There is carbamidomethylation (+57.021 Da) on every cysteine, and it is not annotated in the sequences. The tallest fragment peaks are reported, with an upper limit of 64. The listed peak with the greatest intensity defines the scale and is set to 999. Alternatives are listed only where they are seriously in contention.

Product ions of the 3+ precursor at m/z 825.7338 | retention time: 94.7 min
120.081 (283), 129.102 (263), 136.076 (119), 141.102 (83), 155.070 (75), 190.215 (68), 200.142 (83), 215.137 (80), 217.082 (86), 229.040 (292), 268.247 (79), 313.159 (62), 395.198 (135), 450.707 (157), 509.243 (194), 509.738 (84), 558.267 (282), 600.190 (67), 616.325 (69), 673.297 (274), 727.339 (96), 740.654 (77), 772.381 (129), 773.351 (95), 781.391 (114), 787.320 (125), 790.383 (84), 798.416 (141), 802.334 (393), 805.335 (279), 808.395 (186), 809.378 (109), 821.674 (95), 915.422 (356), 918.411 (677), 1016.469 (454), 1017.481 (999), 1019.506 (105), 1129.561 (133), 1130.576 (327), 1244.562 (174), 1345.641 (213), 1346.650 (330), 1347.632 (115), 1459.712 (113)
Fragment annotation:
ion	m/z
y3 +GRY	395.20
y4 +Y	558.27
y5 +D	673.30
y6 +E	802.33
y7 +L	915.42
y8 +T	1016.47
y9 +L	1129.56
y10 +D	1244.56
y11 +T	1345.64
b9	805.34
b10 +L	918.41
b11 +V	1017.48
b11++	509.24
b12 +I	1130.58
b14 +TD	1346.65
b15 +L	1459.71
b9-H2O	787.32
b10-H2O++	450.71
b16-NH3++	772.38
internal IT	215.14
internal TD	217.08
Imm-Y	136.08
Call: KGGSDSDASLVITDLTLEDYGRY
Chance of being right: 0.99
Share of listed intensity explained: 69%
Backbone bonds with an ion: 12 of 22
Source protein: Hyaluronan and proteoglycan link protein 1 (HAPLN1, P10915)
Location: 115-137
Order not fixed by the main ion series: K1-S9, G21-Y23

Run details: Species: Homo sapiens. Experimental condition: material: frontal cortex; clinical group: Alzheimer's disease. Digestion enzyme: Lys-N. Fragmentation by HCD; spectra measured on Orbitrap Eclipse.